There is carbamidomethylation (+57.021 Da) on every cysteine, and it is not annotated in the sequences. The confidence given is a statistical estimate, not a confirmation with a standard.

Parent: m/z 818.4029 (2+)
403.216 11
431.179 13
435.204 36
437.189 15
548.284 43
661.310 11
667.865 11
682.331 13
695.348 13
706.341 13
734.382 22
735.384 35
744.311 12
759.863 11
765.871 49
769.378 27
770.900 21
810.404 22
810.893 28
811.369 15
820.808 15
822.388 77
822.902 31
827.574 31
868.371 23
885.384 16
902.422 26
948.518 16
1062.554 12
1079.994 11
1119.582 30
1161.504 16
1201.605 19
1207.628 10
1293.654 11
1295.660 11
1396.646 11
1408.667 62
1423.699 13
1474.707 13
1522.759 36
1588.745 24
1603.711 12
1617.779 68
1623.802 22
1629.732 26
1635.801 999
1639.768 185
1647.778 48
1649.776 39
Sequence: NLDSSGNK[+86.0368]SVLMER
Estimated probability: 0.40
Ion assignments: parent 1635.801; y12 1408.667; y4 548.284; y3 435.204; y9 1119.582; b8 902.422; y6 734.382; b11 1201.605; b8-NH3 885.384; y7 948.518; y8 1062.554; y11 1293.654

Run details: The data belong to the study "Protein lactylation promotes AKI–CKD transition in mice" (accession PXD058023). Sample organism: Mus musculus. Sample conditions: material: kidney. Protease used: trypsin. The measurements were made on timsTOF Pro. Fragment peaks have been charge-reduced to 1+ wherever their charge could be determined.